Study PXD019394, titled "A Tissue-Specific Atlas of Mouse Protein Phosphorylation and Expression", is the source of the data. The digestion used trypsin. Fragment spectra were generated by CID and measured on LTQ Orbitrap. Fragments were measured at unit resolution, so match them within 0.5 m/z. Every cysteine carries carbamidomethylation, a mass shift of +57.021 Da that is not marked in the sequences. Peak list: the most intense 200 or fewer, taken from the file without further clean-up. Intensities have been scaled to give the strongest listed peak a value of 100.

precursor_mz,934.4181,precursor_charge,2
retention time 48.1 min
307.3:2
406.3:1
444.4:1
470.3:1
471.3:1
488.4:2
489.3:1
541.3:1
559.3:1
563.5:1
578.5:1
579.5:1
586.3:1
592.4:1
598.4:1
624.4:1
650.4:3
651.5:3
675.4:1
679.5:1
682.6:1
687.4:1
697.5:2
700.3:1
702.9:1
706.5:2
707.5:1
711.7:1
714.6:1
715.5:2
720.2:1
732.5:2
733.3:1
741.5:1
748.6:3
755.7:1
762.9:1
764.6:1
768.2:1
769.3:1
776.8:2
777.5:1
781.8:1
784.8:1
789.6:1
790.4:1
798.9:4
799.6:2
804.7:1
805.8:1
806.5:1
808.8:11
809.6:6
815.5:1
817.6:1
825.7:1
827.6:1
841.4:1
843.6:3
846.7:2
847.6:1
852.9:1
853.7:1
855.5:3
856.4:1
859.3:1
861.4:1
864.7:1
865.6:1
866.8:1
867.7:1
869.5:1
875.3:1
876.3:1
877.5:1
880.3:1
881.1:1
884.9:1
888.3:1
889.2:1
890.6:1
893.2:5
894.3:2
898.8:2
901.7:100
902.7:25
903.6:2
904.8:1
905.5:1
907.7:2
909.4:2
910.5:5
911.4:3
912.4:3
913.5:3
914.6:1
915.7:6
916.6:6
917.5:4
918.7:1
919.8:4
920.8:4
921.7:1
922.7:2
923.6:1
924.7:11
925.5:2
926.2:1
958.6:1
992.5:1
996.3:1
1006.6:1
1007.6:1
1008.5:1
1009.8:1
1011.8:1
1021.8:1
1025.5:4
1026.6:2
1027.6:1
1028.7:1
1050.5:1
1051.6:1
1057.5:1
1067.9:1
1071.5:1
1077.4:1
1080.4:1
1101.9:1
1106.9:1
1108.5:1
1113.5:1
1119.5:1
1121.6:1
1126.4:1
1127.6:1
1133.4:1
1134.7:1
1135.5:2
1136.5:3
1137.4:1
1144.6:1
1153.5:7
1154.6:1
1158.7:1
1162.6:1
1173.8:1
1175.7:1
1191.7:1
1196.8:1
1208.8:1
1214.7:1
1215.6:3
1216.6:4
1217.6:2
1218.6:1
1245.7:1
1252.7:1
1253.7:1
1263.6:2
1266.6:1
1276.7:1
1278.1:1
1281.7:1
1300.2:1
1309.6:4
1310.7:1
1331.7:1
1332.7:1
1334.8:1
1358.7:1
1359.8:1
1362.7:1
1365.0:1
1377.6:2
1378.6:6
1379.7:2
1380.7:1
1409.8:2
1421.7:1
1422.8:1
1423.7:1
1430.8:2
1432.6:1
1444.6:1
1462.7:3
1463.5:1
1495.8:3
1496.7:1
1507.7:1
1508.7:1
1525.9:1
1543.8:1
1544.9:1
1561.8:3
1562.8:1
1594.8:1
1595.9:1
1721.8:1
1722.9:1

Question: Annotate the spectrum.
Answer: 706.5: y5; 910.5: y7; 1025.5: y8; 1153.5: y9; 1309.6: y11; 1495.8: y13; 748.6: y13 2+; 798.9: y14 2+; 855.5: y15 2+; 843.6: b9; 1462.7: b14; 1561.8: b15; 1136.5: y9-NH3; 697.5: b8-H2O; 707.5: y5 13C; 911.4: y7 13C; 1026.6: y8 13C; 1137.4: y9-NH3 13C; 1154.6: y9 13C; 1310.7: y11 13C; 1463.5: b14 13C; 1496.7: y13 13C; 1562.8: b15 13C

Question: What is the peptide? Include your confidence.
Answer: SALTGEGVQDGM[Oxidation]NWVCK, 0.99